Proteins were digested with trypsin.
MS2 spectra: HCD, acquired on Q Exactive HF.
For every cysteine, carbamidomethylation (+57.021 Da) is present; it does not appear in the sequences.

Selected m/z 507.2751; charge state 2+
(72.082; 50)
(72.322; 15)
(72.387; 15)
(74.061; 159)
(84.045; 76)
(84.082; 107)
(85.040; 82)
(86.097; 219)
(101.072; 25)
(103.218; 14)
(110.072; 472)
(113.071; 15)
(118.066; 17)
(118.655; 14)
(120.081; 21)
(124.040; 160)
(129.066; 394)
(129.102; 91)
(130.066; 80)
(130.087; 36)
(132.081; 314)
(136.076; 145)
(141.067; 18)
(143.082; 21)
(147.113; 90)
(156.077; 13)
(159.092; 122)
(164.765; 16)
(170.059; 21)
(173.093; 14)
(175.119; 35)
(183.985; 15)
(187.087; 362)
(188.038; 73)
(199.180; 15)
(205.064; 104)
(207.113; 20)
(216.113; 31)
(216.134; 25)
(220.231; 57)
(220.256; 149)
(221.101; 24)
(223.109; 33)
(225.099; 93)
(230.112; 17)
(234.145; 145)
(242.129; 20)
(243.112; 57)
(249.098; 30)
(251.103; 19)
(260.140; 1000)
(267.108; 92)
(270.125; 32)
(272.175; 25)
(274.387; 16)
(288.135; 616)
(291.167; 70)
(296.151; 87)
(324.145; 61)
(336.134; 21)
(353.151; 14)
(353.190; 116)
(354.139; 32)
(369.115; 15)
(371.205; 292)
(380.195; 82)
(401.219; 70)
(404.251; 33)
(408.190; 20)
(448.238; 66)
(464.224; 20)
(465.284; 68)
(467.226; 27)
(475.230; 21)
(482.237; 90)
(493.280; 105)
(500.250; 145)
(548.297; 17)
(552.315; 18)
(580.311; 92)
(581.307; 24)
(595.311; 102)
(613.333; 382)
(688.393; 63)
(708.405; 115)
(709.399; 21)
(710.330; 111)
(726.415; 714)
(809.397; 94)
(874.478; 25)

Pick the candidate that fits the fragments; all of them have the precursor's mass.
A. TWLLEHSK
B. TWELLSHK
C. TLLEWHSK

The answer is A.

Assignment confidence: 99%
Fragment assignments: 74.06 is a1, 84.05 is imm. E-H2O, 84.08 is imm. K-NH3, 86.10 is imm. L/I, 110.07 is imm. H, 129.10 is y1-H2O, 130.09 is y1-NH3, 147.11 is y1, 159.09 is imm. W, 216.13 is y2-H2O, 225.10 is int HS, 234.15 is y2, 249.10 is int EH-H2O, 260.14 is a2, 267.11 is int EH, 270.13 is b2-H2O, 288.14 is b2, 336.13 is int EHS-H2O, 353.19 is y3-H2O, 354.14 is int EHS, 371.21 is y3, 380.20 is int LEH, 401.22 is b3, 448.24 is y7-NH3^2, 467.23 is int LEHS, 482.24 is y4-H2O, 493.28 is int LLEH, 500.25 is y4, 613.33 is y5, 708.41 is y6-H2O, 726.42 is y6